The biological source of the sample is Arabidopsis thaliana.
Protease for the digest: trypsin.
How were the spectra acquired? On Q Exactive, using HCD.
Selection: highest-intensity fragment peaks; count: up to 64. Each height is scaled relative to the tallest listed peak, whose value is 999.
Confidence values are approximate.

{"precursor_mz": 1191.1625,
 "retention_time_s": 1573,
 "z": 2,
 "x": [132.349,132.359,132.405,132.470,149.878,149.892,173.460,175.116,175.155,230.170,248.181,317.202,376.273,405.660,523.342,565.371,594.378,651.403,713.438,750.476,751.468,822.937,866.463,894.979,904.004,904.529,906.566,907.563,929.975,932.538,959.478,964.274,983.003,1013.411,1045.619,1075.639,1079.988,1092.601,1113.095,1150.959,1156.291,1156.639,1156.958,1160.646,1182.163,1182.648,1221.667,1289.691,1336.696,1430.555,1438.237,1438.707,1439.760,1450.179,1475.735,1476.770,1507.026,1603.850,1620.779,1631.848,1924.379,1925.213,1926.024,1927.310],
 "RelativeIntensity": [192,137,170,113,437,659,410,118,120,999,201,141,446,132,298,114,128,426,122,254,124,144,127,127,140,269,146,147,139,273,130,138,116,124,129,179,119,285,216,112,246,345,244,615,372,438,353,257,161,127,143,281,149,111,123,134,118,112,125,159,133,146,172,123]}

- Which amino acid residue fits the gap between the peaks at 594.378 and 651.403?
  The gap is 57.025, which matches glycine (G), residue mass 57.021.

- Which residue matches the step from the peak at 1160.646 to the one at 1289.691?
  Subtraction gives 129.045, which matches the residue mass of glutamate (E) (129.043).

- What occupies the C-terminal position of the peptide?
  Lysine, K.

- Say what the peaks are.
  376.273: y1, 523.342: y2, 594.378: y3, 651.403: y4, 750.476: y5, 906.566: y7, 1221.667: y10, 1336.696: y11, 317.202: b1, 932.538: b4, 1045.619: b5, 1160.646: b6, 1289.691: b7, 1475.735: b9, 1631.848: b11, 1603.850: a11, 1182.163: p-H2O++, 1182.648: p-NH3++, 230.170: tag ion, 907.563: y7 13C

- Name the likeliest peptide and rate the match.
  (+229.16)-SEEK(+229.16)LDEGEGVVGAFK(+229.16)
Chance of being right: 99%

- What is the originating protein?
  Photosystem II D1 precursor processing protein PSB27-H2, chloroplastic (PSB27-2, Q9ZVZ9), residues 68 to 83 (other genes whose proteins hold it: 2).

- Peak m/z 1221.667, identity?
  m/z 1221.667 corresponds to y10, i.e. the last 10 residues (EGEGVVGAFK), charge 1+.

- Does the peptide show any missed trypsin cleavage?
  It contains 1, located after K4.